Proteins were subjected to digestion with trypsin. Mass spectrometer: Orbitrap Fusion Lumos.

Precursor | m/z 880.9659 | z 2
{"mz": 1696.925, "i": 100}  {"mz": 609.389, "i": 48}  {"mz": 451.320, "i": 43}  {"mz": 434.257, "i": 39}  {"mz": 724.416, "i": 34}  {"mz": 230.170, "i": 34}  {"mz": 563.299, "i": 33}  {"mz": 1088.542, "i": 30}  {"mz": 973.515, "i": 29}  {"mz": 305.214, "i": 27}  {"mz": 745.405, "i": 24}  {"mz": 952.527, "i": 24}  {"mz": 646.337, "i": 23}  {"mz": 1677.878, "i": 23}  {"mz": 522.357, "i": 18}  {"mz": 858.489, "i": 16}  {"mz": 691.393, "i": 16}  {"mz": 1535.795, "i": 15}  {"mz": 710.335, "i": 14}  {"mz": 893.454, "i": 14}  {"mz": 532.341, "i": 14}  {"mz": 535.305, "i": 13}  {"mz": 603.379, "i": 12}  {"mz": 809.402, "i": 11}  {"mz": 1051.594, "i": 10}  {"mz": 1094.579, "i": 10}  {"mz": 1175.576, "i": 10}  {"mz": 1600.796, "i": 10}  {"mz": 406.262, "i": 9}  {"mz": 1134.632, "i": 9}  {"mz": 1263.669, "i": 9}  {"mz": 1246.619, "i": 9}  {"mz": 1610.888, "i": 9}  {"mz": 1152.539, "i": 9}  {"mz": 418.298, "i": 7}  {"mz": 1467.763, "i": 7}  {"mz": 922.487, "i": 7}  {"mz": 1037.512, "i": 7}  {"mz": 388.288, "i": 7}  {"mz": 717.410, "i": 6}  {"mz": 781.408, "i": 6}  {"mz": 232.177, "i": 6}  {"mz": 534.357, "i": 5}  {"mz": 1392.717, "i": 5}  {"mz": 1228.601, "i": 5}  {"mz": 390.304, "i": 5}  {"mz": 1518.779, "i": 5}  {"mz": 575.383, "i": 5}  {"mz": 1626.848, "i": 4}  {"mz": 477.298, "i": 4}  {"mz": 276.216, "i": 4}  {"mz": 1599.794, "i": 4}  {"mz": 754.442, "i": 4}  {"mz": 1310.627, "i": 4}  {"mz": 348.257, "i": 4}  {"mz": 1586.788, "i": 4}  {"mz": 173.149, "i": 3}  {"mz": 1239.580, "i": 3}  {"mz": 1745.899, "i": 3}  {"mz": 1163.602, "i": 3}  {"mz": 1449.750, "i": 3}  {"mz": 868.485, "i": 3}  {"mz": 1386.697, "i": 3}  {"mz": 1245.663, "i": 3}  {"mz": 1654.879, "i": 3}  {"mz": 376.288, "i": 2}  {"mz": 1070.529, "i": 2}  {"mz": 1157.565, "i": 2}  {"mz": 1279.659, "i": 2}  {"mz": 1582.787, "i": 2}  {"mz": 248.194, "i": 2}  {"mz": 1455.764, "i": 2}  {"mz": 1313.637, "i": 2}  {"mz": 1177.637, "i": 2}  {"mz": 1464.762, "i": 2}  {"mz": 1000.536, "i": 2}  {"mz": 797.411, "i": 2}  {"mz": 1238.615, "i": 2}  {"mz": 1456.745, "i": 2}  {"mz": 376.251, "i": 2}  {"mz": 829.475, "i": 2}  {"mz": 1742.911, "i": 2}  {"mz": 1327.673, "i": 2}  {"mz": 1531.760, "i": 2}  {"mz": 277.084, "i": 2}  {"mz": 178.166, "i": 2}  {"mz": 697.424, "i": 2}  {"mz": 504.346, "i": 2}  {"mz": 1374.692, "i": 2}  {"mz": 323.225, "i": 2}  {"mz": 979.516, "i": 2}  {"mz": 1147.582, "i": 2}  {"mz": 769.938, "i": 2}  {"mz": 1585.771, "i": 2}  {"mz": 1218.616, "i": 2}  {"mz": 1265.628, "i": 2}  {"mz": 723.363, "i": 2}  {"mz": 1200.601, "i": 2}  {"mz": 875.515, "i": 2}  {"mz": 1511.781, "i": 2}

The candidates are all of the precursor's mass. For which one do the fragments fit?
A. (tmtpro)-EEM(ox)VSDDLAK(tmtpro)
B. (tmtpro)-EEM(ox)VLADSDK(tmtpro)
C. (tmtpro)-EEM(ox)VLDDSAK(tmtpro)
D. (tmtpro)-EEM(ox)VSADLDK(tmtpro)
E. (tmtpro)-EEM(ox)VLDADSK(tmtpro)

Answer: C

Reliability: almost certain, 99%
Annotated peaks: y3+ = 609.389, y1+ = 451.320, b1+ = 434.257, y4+ = 724.416, b2+ = 563.299, b7-CH4SO+ = 1088.542, b6-CH4SO+ = 973.515, whole tag = 305.214, b4-CH4SO+ = 745.405, y6+ = 952.527, b3-CH4SO+ = 646.337, y2+ = 522.357, b5-CH4SO+ = 858.489, b3+ = 710.335, a2+ = 535.305, b4+ = 809.402, y7+ = 1051.594, b8-CH4SO+ = 1175.576, a1+ = 406.262, y8-CH4SO+ = 1134.632, y9-CH4SO+ = 1263.669, b9-CH4SO+ = 1246.619, b7+ = 1152.539, b5+ = 922.487, b6+ = 1037.512, a4+ = 781.408, b8+ = 1239.580, y9+ = 1327.673, y2-H2O+ = 504.346